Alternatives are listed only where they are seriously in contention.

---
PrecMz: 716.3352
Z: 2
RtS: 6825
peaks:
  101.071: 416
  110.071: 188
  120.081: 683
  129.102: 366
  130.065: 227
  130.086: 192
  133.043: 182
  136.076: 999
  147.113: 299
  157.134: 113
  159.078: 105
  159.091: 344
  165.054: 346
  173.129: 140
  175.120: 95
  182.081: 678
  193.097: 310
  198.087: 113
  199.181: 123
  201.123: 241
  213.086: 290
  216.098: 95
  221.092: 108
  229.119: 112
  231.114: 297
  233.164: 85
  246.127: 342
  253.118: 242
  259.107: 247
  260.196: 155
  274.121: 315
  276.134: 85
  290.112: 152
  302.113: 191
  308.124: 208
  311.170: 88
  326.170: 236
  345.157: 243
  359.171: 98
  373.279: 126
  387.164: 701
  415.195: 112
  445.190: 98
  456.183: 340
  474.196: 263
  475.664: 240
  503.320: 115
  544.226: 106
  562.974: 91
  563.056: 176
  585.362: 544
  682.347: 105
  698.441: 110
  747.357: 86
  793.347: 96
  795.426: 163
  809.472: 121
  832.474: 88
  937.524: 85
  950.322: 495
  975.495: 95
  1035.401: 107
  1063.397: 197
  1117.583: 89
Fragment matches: imm. C(cam) at 133.043, imm. Y at 136.076, imm. W at 159.091, y1 at 182.081, a2 at 193.097, b2 at 221.092, y2 at 253.118, b3-H2O at 290.112, b3 at 308.124, C(cam)LA internal at 345.157, DWI internal at 415.195, b7 at 793.347
Putative peptide: GYSLADWIC(cam)LAY
Probability: 0.70
Also possible: anything else 0.30
Measured neutral mass: 1430.656 Da

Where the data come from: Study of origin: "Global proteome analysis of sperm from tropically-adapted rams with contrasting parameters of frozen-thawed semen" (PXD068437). The sample is from Ovis aries. Sample details: strain: hair sheep. Proteins were proteolysed with trypsin. Data acquired on Q Exactive Plus.